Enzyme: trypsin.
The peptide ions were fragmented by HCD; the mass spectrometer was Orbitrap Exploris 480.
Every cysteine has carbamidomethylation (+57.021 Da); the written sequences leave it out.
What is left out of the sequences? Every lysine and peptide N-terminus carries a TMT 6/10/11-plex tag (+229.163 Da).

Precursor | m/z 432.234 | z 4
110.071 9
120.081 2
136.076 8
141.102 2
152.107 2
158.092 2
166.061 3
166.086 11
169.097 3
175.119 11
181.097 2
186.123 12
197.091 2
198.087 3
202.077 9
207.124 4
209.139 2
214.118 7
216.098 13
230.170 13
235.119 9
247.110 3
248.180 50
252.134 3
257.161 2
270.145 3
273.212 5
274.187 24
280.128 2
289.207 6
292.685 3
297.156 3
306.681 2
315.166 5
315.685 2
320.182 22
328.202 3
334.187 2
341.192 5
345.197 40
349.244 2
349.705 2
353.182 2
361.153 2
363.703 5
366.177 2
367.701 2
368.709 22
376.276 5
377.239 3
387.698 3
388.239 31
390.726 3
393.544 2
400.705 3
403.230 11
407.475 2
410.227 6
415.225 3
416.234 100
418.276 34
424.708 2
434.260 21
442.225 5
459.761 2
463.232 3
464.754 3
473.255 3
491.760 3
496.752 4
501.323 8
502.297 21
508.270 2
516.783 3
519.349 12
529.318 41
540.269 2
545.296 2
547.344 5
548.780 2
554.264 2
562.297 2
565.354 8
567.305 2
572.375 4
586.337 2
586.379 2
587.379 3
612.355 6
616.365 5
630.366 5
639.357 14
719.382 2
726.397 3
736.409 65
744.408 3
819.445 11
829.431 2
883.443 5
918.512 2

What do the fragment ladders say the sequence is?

The 4+ precursor at m/z 432.234 corresponds to a neutral mass of 1724.907 Da.

y ions: C-terminus first, starting mass water plus a proton (19.018):
y1 175.119: +156.101 = R
y2 274.187: +99.068 = V
y3 403.230: +129.043 = E
y4 502.297: +99.067 = V
y5 639.357: +137.060 = H
y6 736.409: +97.052 = P
y7 883.443: +147.034 = M(+15.99)
The gap from the last y ion to the whole peptide (MH+) is 842.47, which corresponds to a gap (residues unknown)

With a proton (1.007) as the starting point, the b ladder from the N-terminus reads:
b1 345.197: +344.190 = D with the terminal +229.16
b2 416.234: +71.037 = A
b3 529.318: +113.084 = L/I
b4 630.366: +101.048 = T
b5 744.408: +114.042 = N

Joining the ladders at b 744.408 and y 883.443: 99.07 = V

We match the spectrum to DALTNVM[Oxidation]PHVEVR, calculated mass 1724.908 Da. The steps do not tell L from I, so the letters chosen there are not shown by the ladders.

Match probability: 0.99
Interpreted peaks: 110.071 immonium H | 158.092 y1-NH3+ | 175.119 y1+ | 186.123 internal NV-CO | 198.087 internal TN-H2O | 207.124 internal PH-CO | 214.118 internal NV | 216.098 internal TN | 230.170 cleaved tag | 235.119 internal PH | 247.110 internal VM[Oxidation] | 257.161 y2-NH3+ | 274.187 y2+ | 297.156 internal TNV-H2O | 315.166 internal TNV | 320.182 y5++ | 334.187 internal PHV | 345.197 b1+ | 361.153 internal NVM[Oxidation] | 366.177 internal HVE | 368.709 y6++ | 388.239 a2+ | 403.230 y3+ | 410.227 y7-CH4SO++ | 416.234 b2+ | 442.225 y7++ | 459.761 y8-CH4SO++ | 463.232 internal PHVE | 491.760 y8++ | 501.323 a3+ | 502.297 y4+ | 516.783 y9-CH4SO++ | 529.318 b3+ | 540.269 y9-NH3++ | 548.780 y9++ | 562.297 internal PHVEV | 612.355 b4-H2O+ | 630.366 b4+ | 639.357 y5+ | 719.382 y6-NH3+ | 726.397 b5-H2O+ | 736.409 y6+ | 744.408 b5+ | 819.445 y7-CH4SO+ | 883.443 y7+ | 918.512 y8-CH4SO+